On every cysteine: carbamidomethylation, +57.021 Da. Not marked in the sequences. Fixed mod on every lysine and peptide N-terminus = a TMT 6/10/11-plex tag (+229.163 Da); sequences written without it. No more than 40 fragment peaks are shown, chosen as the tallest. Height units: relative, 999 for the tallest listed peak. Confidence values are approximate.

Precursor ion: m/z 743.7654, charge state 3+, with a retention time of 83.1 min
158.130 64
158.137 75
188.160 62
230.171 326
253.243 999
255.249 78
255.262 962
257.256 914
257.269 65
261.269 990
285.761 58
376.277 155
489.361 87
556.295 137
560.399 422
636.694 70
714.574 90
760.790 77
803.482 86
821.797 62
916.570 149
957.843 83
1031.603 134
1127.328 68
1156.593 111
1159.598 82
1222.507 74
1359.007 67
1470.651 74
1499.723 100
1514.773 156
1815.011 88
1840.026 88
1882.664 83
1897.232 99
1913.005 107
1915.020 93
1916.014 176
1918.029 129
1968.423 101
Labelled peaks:
y1 +K 376.277
y2 +I 489.361
y3 +A 560.399
y5 +QD 803.482
y6 +I 916.570
y7 +D 1031.603
b4 556.295
intact tag 230.171
Peptide call: GGPDREKDIQDAIK (90%)
Modifications: only the fixed ones; Chemical formula: C88[13C]12H168N23[15N]3O30; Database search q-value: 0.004; Protein: Uncharacterized protein (MGAL_10B004155, A0A8B6H9Y8); Residues: 25-38; Protein's organism: Mytilus galloprovincialis; Neutral mass: 2228.274 Da

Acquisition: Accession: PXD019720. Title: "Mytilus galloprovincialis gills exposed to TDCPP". Material from Mytilus galloprovincialis was analysed. Sample details: run type: fraction series; material: gills; mixed conditions: control, solvent control (acetone) and TDCPP 10 µg/L at 7 and 28 days; extract: high pH reversed-phase peptide fraction; fraction: fraction 4. Cleaved with trypsin. MS/MS acquired on LTQ Orbitrap Elite.